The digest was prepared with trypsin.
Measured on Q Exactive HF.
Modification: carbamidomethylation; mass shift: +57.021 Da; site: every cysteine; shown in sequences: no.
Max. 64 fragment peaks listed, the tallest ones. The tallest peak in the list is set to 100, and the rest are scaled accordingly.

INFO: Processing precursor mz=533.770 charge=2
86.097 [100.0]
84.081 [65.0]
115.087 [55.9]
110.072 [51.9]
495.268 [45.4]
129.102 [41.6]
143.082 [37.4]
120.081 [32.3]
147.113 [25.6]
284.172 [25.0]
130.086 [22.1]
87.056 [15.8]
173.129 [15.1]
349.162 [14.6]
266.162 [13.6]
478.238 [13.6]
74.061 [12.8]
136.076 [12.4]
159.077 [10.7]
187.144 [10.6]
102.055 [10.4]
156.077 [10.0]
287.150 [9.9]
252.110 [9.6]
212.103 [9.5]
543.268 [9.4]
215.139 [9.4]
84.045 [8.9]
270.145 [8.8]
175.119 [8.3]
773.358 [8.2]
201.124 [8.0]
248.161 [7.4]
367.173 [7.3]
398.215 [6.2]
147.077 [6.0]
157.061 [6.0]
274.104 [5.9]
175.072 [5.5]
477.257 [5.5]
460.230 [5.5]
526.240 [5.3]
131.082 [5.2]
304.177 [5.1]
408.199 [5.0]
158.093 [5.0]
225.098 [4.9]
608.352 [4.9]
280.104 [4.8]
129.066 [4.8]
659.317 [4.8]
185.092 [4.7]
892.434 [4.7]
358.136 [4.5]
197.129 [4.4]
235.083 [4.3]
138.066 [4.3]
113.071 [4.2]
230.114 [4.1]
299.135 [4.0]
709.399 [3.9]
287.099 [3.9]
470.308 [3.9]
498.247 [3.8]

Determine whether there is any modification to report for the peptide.
Modifications to report: none.

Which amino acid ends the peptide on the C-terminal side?
It is lysine (K).

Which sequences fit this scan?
{"GDNATIPNHK": "high, 99%"}

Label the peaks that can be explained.
86.097 is imm(L/I) | 84.081 is imm(K-17) | 110.072 is imm(H) | 495.268 is y4 | 129.102 is y1-18 | 147.113 is y1 | 284.172 is y2 | 130.086 is y1-17 | 87.056 is imm(N) | 349.162 is internal-PNH | 266.162 is y2-18 | 478.238 is y4-17 | 74.061 is imm(T) | 398.215 is y3 | 477.257 is y4-18 | 608.352 is y5 | 358.136 is b4 | 709.399 is y6 | 287.099 is b3

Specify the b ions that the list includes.
b3 and b4.

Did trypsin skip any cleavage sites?
Zero.